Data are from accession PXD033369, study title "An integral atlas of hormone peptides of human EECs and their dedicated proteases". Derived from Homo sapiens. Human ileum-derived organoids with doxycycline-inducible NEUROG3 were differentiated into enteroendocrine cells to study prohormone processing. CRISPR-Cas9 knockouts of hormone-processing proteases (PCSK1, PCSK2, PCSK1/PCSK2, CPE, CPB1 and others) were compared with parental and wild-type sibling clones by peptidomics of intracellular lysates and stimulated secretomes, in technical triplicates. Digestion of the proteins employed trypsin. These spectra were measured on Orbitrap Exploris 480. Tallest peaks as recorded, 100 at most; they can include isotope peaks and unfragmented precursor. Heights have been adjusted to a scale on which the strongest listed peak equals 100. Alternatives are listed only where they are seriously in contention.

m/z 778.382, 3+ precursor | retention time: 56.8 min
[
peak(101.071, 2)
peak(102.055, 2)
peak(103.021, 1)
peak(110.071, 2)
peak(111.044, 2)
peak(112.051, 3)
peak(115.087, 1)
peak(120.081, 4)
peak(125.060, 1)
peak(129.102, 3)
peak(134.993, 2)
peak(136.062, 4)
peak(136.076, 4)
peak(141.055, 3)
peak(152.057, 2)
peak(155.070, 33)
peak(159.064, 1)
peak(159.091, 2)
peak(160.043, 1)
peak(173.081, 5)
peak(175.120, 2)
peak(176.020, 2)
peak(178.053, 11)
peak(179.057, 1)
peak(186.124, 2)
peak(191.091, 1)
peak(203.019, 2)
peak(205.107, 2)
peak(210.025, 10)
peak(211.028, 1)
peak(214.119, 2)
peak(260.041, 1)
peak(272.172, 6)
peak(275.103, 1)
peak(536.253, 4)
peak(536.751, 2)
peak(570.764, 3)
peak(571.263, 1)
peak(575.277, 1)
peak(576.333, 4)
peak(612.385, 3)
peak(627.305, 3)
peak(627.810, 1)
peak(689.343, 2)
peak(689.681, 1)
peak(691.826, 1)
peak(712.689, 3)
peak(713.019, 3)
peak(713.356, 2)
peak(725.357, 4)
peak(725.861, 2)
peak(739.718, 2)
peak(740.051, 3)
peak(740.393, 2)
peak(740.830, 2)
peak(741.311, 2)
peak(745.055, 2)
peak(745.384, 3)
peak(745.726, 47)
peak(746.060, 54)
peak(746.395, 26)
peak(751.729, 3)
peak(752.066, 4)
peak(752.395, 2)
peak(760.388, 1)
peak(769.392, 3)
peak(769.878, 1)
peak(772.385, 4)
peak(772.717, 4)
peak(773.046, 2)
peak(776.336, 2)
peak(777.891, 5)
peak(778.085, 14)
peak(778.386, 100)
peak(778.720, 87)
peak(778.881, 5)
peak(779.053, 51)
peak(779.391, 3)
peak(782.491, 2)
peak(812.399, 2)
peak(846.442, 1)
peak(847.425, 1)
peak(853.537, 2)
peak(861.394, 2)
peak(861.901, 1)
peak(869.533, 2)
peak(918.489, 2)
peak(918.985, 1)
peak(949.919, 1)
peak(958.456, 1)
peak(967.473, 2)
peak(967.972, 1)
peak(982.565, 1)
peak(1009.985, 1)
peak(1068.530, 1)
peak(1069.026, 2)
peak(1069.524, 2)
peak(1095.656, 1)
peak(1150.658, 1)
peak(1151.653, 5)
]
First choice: GWRPSSREDS[Phospho]LEAGLPLQVR (probable, 95%)
Molecular formula: C97H158N31O34P
Theoretical neutral mass: 2332.1325 Da
Bond coverage: 9 of 19
From protein: Chromogranin-A (CHGA, P10645)
Location: 393-412
Species: Homo sapiens
Residues the ladder does not order: G1-R3, P4-E8, G14-L15, P16-V19
What each peak is: 101.07 [Q immonium] | 102.06 [E immonium] | 159.09 [W immonium] | 175.12 [y(1)] | 536.25 [b(9)^2] | 536.75 [b(9)^2 M+1] | 570.76 [b(10)-H3PO4^2] | 571.26 [b(10)-H3PO4^2 M+1] | 612.39 [y(5)] | 627.31 [b(11)-H3PO4^2] | 627.81 [b(11)-H3PO4^2 M+1] | 689.34 [y(12)^2] | 691.83 [b(12)-H3PO4^2] | 740.83 [b(12)^2] | 745.73 [p-H3PO4^3] | 746.06 [p-H3PO4^3 M+1] | 746.40 [p-H3PO4^3 M+2] | 772.39 [p-H2O^3] | 772.72 [p-H2O^3 M+1] | 773.05 [p-H2O^3 M+2] | 776.34 [b(13)^2] | 778.39 [p^3] | 778.72 [p^3 M+1] | 779.05 [p^3 M+2] | 779.39 [p^3 M+3] | 782.49 [y(7)] | 812.40 [b(15)-H3PO4^2] | 853.54 [y(8)] | 861.39 [b(15)^2] | 861.90 [b(15)^2 M+1] | 918.49 [y(17)-H3PO4^2] | 918.99 [y(17)-H3PO4^2 M+1] | 958.46 [y(17)-H2O^2] | 967.47 [y(17)^2] | 967.97 [y(17)^2 M+1] | 982.57 [y(9)] | 1095.66 [y(10)]